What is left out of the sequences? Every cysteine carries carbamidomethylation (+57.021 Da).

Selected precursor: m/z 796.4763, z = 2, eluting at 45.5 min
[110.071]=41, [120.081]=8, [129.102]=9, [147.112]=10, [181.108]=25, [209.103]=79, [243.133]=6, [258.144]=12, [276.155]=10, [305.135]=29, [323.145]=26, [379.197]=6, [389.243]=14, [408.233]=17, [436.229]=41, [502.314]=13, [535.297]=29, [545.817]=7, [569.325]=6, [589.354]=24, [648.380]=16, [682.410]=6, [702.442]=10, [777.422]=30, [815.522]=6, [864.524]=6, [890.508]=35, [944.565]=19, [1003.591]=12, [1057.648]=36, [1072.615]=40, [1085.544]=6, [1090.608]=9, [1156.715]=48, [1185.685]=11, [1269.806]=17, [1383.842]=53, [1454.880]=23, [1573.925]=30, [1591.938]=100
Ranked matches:
- HANIVIEIISLLEK - near certain
Modifications: none
Theoretical neutral mass: 1590.9345 Da
Error: +2.2 ppm
Cleavages seen: 13 of 13
Species: Helicobacter pylori
Residues the ladder does not order: none
Peaks accounted for: y1 147.112, y2 276.155, y3 389.243, y5 589.354, y6 702.442, y7 815.522, y8 944.565, y9 1057.648, y10 1156.715, y11 1269.806, y12 1383.842, y13 1454.880, b2 209.103, b3 323.145, b4 436.229, b5 535.297, b6 648.380, b7 777.422, b8 890.508, b9 1003.591, b10++ 545.817, y1-H2O 129.102, y2-H2O 258.144, b3-H2O 305.135, b10-H2O 1072.615, a2 181.108, a4 408.233, precursor 1591.938, internal IE 243.133, H immonium 110.071

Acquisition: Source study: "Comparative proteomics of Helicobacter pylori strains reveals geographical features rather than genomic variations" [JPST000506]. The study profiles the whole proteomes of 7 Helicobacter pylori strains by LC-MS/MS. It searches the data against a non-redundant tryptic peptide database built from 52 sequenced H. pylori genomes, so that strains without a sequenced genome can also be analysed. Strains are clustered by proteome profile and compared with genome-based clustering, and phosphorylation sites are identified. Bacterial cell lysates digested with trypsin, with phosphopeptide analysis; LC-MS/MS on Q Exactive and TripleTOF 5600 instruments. Experimental condition: organism: Helicobacter pylori. Protease for the digest: trypsin.